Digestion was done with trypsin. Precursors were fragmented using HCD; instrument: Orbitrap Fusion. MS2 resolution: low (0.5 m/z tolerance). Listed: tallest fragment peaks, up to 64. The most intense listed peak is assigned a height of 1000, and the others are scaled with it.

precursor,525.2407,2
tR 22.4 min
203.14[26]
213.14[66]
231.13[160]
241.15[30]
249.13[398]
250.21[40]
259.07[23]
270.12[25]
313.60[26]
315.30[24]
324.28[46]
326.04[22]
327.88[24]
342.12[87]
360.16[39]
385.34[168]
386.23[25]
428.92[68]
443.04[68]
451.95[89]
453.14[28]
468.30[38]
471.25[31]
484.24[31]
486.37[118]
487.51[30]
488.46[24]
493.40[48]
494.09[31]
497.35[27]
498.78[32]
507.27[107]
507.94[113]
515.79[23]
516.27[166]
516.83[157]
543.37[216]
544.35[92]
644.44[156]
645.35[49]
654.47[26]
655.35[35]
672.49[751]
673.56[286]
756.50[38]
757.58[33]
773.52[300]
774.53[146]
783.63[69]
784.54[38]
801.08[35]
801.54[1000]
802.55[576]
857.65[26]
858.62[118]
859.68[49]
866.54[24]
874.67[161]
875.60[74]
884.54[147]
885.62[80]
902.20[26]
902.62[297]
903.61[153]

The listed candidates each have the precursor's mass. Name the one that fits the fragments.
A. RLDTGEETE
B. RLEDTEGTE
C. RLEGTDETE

Best fit: A

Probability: 99%
Peaks accounted for: 249.13 -> y2+; 507.27 -> y4+; 385.34 -> b3+; 486.37 -> b4+; 543.37 -> b5+; 672.49 -> b6+; 801.54 -> b7+; 902.62 -> b8+; 451.95 -> b8++; 231.13 -> y2-H2O+; 468.30 -> b4-H2O+; 654.47 -> b6-H2O+; 655.35 -> b6-NH3+; 884.54 -> b8-H2O+; 644.44 -> a6+; 773.52 -> a7+; 516.27 -> parent-H2O++; 386.23 -> b3+ iso1; 487.51 -> b4+ iso1; 544.35 -> b5+ iso1; 673.56 -> b6+ iso1; 802.55 -> b7+ iso1; 903.61 -> b8+ iso1